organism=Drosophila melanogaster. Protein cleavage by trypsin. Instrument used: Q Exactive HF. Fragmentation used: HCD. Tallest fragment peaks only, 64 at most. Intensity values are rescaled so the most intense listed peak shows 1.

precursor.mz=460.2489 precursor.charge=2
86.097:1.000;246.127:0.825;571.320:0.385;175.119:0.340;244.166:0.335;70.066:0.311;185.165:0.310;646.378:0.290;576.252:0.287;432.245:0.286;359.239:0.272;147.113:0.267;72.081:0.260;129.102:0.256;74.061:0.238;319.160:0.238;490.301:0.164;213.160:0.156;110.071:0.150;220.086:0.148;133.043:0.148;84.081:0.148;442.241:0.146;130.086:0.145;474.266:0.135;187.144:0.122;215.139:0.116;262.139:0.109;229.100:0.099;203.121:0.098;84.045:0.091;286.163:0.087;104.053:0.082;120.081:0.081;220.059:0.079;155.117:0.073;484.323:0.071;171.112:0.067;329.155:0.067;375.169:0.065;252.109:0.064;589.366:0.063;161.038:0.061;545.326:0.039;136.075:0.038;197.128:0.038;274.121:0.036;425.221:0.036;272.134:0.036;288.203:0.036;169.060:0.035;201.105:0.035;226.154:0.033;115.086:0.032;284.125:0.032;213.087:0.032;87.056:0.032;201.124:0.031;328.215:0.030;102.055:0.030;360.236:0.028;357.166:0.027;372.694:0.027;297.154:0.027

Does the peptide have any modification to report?
Yes, the following: carbamidomethylation on C1.

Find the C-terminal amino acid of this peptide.
K (lysine).

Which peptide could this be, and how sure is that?
1. C[+57.0215]ITIIGDK | 99%

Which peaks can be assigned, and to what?
147.113 -> y1, 262.139 -> y2, 319.160 -> y3, 432.245 -> y4, 545.326 -> y5, 646.378 -> y6, 274.121 -> b2, 375.169 -> b3, 129.102 -> y1-H2O, 130.086 -> y1-NH3, 133.043 -> a1, 246.127 -> a2, 74.061 -> Imm-T, 84.081 -> Imm-K-NH3, 86.097 -> Imm-L/I

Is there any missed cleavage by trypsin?
Zero missed sites.

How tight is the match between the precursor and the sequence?
The calculated value is m/z 460.2495, and the resulting error is -1.3 ppm.

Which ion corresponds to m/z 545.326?
The peak at m/z 545.326 is y5: the last 5 residues (IIGDK), charge 1+.

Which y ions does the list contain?
y1, y2, y3, y4, y5 and y6.